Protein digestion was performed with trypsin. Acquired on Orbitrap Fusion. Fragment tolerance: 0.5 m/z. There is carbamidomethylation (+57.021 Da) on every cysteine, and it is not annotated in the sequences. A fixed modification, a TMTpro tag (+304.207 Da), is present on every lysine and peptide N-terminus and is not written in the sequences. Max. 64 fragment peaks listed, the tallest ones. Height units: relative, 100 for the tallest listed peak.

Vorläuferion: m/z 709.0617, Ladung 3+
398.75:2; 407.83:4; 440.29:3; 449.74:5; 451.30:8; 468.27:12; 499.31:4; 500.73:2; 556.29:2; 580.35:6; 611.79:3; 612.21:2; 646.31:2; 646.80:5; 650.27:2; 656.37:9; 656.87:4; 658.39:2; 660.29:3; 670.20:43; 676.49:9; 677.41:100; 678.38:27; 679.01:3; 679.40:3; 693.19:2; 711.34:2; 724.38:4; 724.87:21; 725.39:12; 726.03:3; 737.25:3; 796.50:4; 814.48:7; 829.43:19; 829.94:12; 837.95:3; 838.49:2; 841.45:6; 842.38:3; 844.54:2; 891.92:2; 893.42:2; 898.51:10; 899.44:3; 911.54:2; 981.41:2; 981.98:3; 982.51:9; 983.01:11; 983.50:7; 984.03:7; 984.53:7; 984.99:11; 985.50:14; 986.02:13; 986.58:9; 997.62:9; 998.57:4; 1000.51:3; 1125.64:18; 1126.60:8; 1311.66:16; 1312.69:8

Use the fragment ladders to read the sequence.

The precursor at m/z 709.0617, charge 3+, has a neutral mass of 2124.163 Da.

y-ion series, C-terminus onward, starting at 19.018 (water plus a proton):
y1 451.30: +432.28 = K(+304.21)
y2 580.35: +129.05 = E
y3 677.41: +97.06 = P
y4 814.48: +137.07 = H
y5 1000.51: +186.03 = W
From the end of the y ladder to the whole peptide (MH+): 1124.66 = a gap of unknown composition

Beginning at a proton (1.007), read the b ions from the N-terminus:
b1 468.27: +467.26 = Y with the terminal +304.21
b? 841.45: +373.18 = a gap of unknown composition
b? 898.51: +57.06 = G
b? 997.62: +99.11 = V
b? 1125.64: +128.02 = Q
b? 1311.66: +186.02 = W

Partial sequence: Y<373.18>GVQWHPEK.

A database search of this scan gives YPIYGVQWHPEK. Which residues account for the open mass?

373.18: PIY, 373.200 by calculation
Its calculated mass is 2124.165 Da, and the precursor gives 2124.163.

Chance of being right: 99%
Fragment ions:
y(4)^2: 407.83
a(1): 440.29
y(1): 451.30
b(1): 468.27
b(6)^2: 499.31
y(2): 580.35
b(8)^2: 656.37
y(3): 677.41
y(9)^2: 724.38
y(4)-H2O: 796.50
y(4): 814.48
y(11)^2: 829.94
b(11)^2: 837.95
b(4): 841.45
b(4) 13C: 842.38
b(5): 898.51
b(5) 13C: 899.44
y(5)-H2O: 982.51
b(6): 997.62
b(6) 13C: 998.57
y(5): 1000.51
b(7): 1125.64
b(7) 13C: 1126.60
b(8): 1311.66
b(8) 13C: 1312.69